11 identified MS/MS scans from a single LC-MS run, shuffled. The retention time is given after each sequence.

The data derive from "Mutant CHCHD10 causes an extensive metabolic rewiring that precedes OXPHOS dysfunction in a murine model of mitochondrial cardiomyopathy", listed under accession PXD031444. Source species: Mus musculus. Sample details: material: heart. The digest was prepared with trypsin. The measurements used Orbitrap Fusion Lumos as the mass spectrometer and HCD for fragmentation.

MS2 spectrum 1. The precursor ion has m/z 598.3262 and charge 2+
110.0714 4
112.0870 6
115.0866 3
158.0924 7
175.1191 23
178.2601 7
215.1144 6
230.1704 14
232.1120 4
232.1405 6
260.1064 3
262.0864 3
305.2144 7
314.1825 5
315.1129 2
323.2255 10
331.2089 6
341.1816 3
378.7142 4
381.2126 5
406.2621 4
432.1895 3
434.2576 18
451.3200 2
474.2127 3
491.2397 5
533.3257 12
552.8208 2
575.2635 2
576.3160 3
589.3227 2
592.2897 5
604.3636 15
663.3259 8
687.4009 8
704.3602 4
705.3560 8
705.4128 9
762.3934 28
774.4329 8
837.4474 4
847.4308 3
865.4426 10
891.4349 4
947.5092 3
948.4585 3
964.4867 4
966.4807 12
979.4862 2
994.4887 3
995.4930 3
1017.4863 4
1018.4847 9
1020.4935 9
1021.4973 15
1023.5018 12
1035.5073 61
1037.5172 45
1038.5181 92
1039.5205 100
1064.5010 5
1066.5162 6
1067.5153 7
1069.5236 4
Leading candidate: [TMTpro]-EVATC[Carbamidomethyl]VGR
How sure: 99%
Fragment assignments:
175.1191 → y1
232.1405 → y2
331.2089 → y3
491.2397 → y4
592.2897 → y5
663.3259 → y6
762.3934 → y7
434.2576 → b1
533.3257 → b2
604.3636 → b3
705.4128 → b4
865.4426 → b5
158.0924 → y1-NH3
215.1144 → y2-NH3
314.1825 → y3-NH3
474.2127 → y4-NH3
575.2635 → y5-NH3
687.4009 → b4-H2O
847.4308 → b5-H2O
406.2621 → a1
837.4474 → a5
589.3227 → prec-H2O^2
432.1895 → internal VATC[Carbamidomethyl]
112.0870 → imm R-NH3
305.2144 → intact tag
Elution time: 18.3 minutes

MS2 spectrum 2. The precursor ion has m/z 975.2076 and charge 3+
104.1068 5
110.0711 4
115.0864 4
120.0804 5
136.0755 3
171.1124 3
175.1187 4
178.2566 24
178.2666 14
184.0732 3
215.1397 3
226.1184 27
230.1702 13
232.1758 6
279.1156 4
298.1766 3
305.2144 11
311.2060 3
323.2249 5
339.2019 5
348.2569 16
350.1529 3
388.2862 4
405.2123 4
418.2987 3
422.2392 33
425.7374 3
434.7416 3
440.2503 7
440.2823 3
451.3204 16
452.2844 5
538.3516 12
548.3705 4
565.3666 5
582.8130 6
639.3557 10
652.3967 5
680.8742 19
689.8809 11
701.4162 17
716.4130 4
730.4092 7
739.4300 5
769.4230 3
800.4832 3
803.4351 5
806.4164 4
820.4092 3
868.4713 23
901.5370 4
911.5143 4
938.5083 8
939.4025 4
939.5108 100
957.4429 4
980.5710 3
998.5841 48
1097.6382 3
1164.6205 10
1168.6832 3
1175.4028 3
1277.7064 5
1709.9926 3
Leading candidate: [TMTpro]-FLSSEAPQITVFMAVPTVYSK[TMTpro]
How sure: 99%
Fragment assignments:
451.3204 → y1
538.3516 → y2
701.4162 → y3
800.4832 → y4
901.5370 → y5
998.5841 → y6
1168.6832 → y8
452.2844 → b1
565.3666 → b2
652.3967 → b3
739.4300 → b4
868.4713 → b5
939.5108 → b6
1164.6205 → b8
1277.7064 → b9
980.5710 → y6-H2O
911.5143 → a6
171.1124 → internal AV
215.1397 → internal IT
226.1184 → internal PQ
279.1156 → internal FM
298.1766 → internal VPT
339.2019 → internal PQI
350.1529 → internal FMA
440.2503 → internal PQIT
120.0804 → imm F
136.0755 → imm Y
305.2144 → intact tag
Elution time: 115.1 minutes

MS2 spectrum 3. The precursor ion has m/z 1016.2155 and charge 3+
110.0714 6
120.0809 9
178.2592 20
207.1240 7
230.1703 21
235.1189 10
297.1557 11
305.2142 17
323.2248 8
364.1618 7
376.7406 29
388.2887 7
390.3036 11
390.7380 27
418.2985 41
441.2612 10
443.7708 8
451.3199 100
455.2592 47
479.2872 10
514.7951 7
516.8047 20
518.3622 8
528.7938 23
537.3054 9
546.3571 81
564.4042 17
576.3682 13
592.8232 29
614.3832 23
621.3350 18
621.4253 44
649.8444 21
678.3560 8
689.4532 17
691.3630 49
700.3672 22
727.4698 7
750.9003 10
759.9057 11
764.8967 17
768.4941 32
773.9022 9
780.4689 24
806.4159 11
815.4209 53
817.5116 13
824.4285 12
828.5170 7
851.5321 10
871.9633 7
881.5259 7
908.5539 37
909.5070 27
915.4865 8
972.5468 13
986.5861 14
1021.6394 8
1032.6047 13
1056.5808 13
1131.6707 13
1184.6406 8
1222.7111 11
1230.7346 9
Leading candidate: [TMTpro]-LQPHEFQGGTFTISNLGM[Oxidation]FGIK[TMTpro]
How sure: 99%
Fragment assignments:
451.3199 → y1
564.4042 → y2
621.4253 → y3
768.4941 → y4
972.5468 → y6
418.2985 → b1
546.3571 → b2
780.4689 → b4
390.7380 → b4^2
909.5070 → b5
455.2592 → b5^2
1056.5808 → b6
528.7938 → b6^2
1184.6406 → b7
592.8232 → b7^2
621.3350 → b8^2
649.8444 → b9^2
700.3672 → b10^2
773.9022 → b11^2
824.4285 → b12^2
851.5321 → y5-CH4SO
908.5539 → y6-CH4SO
1021.6394 → y7-CH4SO
1222.7111 → y9-CH4SO
691.3630 → b10-H2O^2
764.8967 → b11-H2O^2
815.4209 → b12-H2O^2
871.9633 → b13-H2O^2
915.4865 → b14-H2O^2
390.3036 → a1
518.3622 → a2
207.1240 → internal PH-CO
235.1189 → internal PH
364.1618 → internal PHE
110.0714 → imm H
120.0809 → imm F
305.2142 → intact tag
Elution time: 90.3 minutes

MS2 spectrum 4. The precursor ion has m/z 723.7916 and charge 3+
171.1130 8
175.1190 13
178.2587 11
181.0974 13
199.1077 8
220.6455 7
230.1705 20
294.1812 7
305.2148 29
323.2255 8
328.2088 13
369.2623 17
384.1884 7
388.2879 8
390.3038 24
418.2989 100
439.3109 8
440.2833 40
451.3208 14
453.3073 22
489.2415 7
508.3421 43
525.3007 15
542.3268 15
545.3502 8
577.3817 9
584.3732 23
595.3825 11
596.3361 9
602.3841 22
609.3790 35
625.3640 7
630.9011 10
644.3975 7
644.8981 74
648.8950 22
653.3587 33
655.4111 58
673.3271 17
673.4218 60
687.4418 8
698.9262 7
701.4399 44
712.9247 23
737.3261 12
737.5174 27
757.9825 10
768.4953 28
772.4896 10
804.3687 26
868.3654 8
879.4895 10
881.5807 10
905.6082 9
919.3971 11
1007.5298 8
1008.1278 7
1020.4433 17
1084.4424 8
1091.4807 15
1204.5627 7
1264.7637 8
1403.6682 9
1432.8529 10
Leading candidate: [TMTpro]-K[TMTpro]PAPSQALLFGK[TMTpro]
How sure: 99%
Fragment assignments:
451.3208 → y1
508.3421 → y2
655.4111 → y3
328.2088 → y3^2
768.4953 → y4
881.5807 → y5
1264.7637 → y9
1432.8529 → y11
737.5174 → b1
369.2623 → b1^2
905.6082 → b3
453.3073 → b3^2
545.3502 → b5^2
609.3790 → b6^2
644.8981 → b7^2
701.4399 → b8^2
757.9825 → b9^2
384.1884 → internal APSQ
305.2148 → intact tag
Elution time: 62.0 minutes

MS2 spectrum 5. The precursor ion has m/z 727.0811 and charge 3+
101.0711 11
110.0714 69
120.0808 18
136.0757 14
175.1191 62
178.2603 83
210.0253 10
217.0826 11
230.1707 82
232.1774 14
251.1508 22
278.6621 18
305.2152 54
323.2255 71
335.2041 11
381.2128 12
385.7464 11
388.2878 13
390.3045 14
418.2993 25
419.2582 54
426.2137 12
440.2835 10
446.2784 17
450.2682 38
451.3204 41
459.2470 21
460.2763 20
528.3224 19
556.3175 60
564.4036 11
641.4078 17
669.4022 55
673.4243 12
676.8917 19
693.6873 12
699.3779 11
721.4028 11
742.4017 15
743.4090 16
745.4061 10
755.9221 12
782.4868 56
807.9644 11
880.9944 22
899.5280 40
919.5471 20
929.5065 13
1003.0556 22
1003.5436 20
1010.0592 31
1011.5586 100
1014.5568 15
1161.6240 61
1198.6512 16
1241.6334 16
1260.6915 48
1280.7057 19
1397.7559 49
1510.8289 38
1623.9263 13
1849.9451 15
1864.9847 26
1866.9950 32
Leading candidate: [TMTpro]-NHLLHVFDEYK[TMTpro]R
How sure: 99%
Fragment assignments:
175.1191 → y1
385.7464 → y3^2
899.5280 → y4
450.2682 → y4^2
1014.5568 → y5
1161.6240 → y6
1260.6915 → y7
1397.7559 → y8
699.3779 → y8^2
1510.8289 → y9
755.9221 → y9^2
1623.9263 → y10
880.9944 → y11^2
419.2582 → b1
556.3175 → b2
278.6621 → b2^2
669.4022 → b3
335.2041 → b3^2
782.4868 → b4
919.5471 → b5
460.2763 → b5^2
1280.7057 → b8
1003.0556 → b11^2
528.3224 → a2
641.4078 → a3
721.4028 → prec-NH3^3
251.1508 → internal HL
110.0714 → imm H
120.0808 → imm F
136.0757 → imm Y
305.2152 → intact tag
Elution time: 50.7 minutes

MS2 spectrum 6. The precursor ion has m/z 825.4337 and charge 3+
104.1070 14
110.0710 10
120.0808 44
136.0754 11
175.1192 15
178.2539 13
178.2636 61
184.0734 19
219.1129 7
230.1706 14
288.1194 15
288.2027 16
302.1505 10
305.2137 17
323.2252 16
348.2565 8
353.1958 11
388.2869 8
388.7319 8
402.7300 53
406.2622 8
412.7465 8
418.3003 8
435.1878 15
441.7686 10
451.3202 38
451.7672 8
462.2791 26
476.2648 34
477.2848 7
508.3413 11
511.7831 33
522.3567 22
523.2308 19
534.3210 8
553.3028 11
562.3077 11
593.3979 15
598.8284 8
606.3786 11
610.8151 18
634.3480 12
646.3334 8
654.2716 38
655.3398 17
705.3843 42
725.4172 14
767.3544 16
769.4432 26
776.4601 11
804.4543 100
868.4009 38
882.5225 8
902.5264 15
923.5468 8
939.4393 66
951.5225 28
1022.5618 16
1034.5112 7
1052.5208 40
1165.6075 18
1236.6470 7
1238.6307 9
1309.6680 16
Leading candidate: [TMTpro]-TQGNVFATDAILATLMSC[Carbamidomethyl]TR
How sure: 99%
Fragment assignments:
175.1192 → y1
523.2308 → y4
654.2716 → y5
767.3544 → y6
868.4009 → y7
939.4393 → y8
1052.5208 → y9
1165.6075 → y10
1236.6470 → y11
406.2622 → b1
534.3210 → b2
705.3843 → b4
804.4543 → b5
951.5225 → b6
1022.5618 → b7
1238.6307 → b9
1309.6680 → b10
1034.5112 → y9-H2O
776.4601 → a5
219.1129 → internal FA
288.1194 → internal ATD
435.1878 → internal FATD
120.0808 → imm F
305.2137 → intact tag
Elution time: 114.7 minutes

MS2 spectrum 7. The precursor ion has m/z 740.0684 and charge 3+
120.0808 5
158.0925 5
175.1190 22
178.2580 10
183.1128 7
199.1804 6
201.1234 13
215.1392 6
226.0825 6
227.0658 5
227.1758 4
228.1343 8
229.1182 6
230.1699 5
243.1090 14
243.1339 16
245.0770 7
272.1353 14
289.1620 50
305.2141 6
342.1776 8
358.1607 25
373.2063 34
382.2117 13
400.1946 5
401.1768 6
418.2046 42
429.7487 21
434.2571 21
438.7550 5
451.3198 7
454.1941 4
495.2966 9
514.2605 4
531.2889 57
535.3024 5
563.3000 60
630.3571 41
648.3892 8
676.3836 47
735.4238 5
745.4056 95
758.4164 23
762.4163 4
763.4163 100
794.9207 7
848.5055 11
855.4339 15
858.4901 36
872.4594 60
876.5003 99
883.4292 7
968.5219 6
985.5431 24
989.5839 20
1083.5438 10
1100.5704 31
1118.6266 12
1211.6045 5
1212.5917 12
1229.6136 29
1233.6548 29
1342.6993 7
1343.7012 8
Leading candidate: [TMTpro]-EEISLLEDLNQVIENR
How sure: 99%
Fragment assignments:
175.1190 → y1
289.1620 → y2
418.2046 → y3
531.2889 → y4
630.3571 → y5
758.4164 → y6
872.4594 → y7
985.5431 → y8
1100.5704 → y9
1229.6136 → y10
1342.6993 → y11
434.2571 → b1
563.3000 → b2
676.3836 → b3
763.4163 → b4
876.5003 → b5
989.5839 → b6
1118.6266 → b7
1233.6548 → b8
158.0925 → y1-NH3
272.1353 → y2-NH3
400.1946 → y3-H2O
401.1768 → y3-NH3
514.2605 → y4-NH3
855.4339 → y7-NH3
968.5219 → y8-NH3
1083.5438 → y9-NH3
1211.6045 → y10-H2O
1212.5917 → y10-NH3
745.4056 → b4-H2O
858.4901 → b5-H2O
535.3024 → a2
648.3892 → a3
735.4238 → a4
848.5055 → a5
183.1128 → internal IS-H2O
199.1804 → internal LL-CO
201.1234 → internal IS
215.1392 → internal EI-CO
227.0658 → internal ED-H2O
227.1758 → internal LL
228.1343 → internal LN
229.1182 → internal DL
243.1090 → internal NQ
243.1339 → internal EI
245.0770 → internal ED
342.1776 → internal NQV
358.1607 → internal LED
305.2141 → intact tag
1343.7012 → y11+i
Elution time: 114.8 minutes

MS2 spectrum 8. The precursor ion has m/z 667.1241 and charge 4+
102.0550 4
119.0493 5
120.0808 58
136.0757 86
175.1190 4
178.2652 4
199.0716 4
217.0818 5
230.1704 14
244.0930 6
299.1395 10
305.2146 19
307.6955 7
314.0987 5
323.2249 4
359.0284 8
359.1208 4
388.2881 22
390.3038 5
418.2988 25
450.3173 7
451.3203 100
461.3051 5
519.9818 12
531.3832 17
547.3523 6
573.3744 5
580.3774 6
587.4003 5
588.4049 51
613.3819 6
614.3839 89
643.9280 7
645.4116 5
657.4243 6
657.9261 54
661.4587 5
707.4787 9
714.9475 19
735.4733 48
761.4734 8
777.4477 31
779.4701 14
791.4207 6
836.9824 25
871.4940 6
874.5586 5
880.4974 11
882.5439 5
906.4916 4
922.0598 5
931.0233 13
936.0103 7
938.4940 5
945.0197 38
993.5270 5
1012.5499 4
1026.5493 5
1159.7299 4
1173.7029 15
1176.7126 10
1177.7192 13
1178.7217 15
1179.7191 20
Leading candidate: [TMTpro]-LLGFFK[TMTpro]NEDSEYYK[TMTpro]
How sure: 99%
Fragment assignments:
451.3203 → y1
614.3839 → y2
307.6955 → y2^2
777.4477 → y3
906.4916 → y4
993.5270 → y5
418.2988 → b1
531.3832 → b2
588.4049 → b3
735.4733 → b4
882.5439 → b5
657.9261 → b6^2
714.9475 → b7^2
779.4701 → b8^2
836.9824 → b9^2
880.4974 → b10^2
945.0197 → b11^2
1026.5493 → b12^2
871.4940 → b10-H2O^2
936.0103 → b11-H2O^2
390.3038 → a1
707.4787 → a4
199.0716 → internal SE-H2O
217.0818 → internal SE
244.0930 → internal NE
359.1208 → internal NED
547.3523 → internal K[TMTpro]N
580.3774 → internal FK[TMTpro]
791.4207 → internal K[TMTpro]NED
102.0550 → imm E
120.0808 → imm F
136.0757 → imm Y
305.2146 → intact tag
Likely also present: [TMTpro]-TLIEILATR [z=2] - y1 175.1190, y5 573.3744, b4 761.4734, b5 874.5586, b8 1159.7299
Elution time: 87.2 minutes

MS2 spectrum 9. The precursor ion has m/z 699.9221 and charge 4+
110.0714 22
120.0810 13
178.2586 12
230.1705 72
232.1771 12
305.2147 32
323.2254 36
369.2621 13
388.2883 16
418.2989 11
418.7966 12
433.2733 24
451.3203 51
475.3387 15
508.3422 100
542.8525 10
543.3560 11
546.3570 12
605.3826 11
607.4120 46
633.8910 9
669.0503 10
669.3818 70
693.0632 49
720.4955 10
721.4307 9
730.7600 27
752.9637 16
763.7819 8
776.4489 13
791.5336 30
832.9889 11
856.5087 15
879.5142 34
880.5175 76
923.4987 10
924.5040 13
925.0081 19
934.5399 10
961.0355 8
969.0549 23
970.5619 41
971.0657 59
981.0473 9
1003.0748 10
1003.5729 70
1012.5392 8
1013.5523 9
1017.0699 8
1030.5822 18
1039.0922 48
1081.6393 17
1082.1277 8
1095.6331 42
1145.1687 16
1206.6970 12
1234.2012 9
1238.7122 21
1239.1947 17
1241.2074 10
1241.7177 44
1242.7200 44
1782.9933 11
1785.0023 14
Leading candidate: [TMTpro]-K[TMTpro]VLMEGVRPSNADALVGK[TMTpro]
How sure: 99%
Fragment assignments:
451.3203 → y1
508.3422 → y2
607.4120 → y3
720.4955 → y4
791.5336 → y5
924.5040 → y15^2
981.0473 → y16^2
1030.5822 → y17^2
369.2621 → b1^2
418.7966 → b2^2
475.3387 → b3^2
605.3826 → b5^2
633.8910 → b6^2
1003.5729 → b13^2
669.3818 → b13^3
1039.0922 → b14^2
693.0632 → b14^3
1095.6331 → b15^2
730.7600 → b15^3
1145.1687 → b16^2
763.7819 → b16^3
752.9637 → b8-NH3^2
305.2147 → intact tag
925.0081 → y15^2+i
Elution time: 58.3 minutes

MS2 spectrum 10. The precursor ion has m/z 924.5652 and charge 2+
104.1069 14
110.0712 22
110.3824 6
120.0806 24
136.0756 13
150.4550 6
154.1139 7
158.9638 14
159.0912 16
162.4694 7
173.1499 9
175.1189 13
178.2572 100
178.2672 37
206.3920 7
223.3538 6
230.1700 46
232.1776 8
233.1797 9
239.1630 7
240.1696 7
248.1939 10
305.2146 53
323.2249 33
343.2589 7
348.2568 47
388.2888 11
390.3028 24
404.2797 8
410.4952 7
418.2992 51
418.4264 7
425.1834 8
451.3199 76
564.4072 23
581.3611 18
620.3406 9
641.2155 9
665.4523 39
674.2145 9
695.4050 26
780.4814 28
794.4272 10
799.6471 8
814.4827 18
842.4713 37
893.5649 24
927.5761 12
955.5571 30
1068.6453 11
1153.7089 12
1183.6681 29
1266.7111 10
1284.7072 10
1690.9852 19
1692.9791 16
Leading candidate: [TMTpro]-IYNFLLDTLK[TMTpro]
How sure: 99%
Fragment assignments:
451.3199 → y1
564.4072 → y2
665.4523 → y3
780.4814 → y4
893.5649 → y5
1153.7089 → y7
418.2992 → b1
581.3611 → b2
695.4050 → b3
842.4713 → b4
955.5571 → b5
1068.6453 → b6
1183.6681 → b7
1284.7072 → b8
1266.7111 → b8-H2O
390.3028 → a1
814.4827 → a4
425.1834 → internal YNF
120.0806 → imm F
136.0756 → imm Y
305.2146 → intact tag
Elution time: 118.3 minutes

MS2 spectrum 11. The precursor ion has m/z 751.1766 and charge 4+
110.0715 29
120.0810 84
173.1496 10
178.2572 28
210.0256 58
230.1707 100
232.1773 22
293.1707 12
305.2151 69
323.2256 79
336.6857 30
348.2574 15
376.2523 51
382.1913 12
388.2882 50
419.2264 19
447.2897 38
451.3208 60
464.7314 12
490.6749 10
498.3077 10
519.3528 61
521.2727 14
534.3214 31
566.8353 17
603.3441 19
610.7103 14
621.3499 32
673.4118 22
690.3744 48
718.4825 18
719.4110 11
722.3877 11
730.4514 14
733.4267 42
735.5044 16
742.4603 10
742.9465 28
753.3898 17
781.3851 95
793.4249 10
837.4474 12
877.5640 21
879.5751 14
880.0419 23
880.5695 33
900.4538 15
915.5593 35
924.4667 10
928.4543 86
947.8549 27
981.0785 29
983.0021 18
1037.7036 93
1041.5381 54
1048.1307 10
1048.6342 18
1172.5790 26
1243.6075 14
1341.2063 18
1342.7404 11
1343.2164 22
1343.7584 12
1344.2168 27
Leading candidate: [TMTpro]-AASSC[Carbamidomethyl]FLMAC[Carbamidomethyl]EK[TMTpro]PGK[TMTpro]K[TMTpro]
How sure: 99%
Fragment assignments:
451.3208 → y1
1037.7036 → y4
519.3528 → y4^2
735.5044 → y5^2
490.6749 → y5^3
880.0419 → y7^2
915.5593 → y8^2
610.7103 → y8^3
981.0785 → y9^2
376.2523 → b1
447.2897 → b2
534.3214 → b3
621.3499 → b4
781.3851 → b5
928.4543 → b6
1041.5381 → b7
1172.5790 → b8
1243.6075 → b9
983.0021 → b12^2
603.3441 → b4-H2O
348.2574 → a1
753.3898 → a5
900.4538 → a6
722.3877 → internal C[Carbamidomethyl]EK[TMTpro]
793.4249 → internal AC[Carbamidomethyl]EK[TMTpro]
120.0810 → imm F
305.2151 → intact tag
Elution time: 51.5 minutes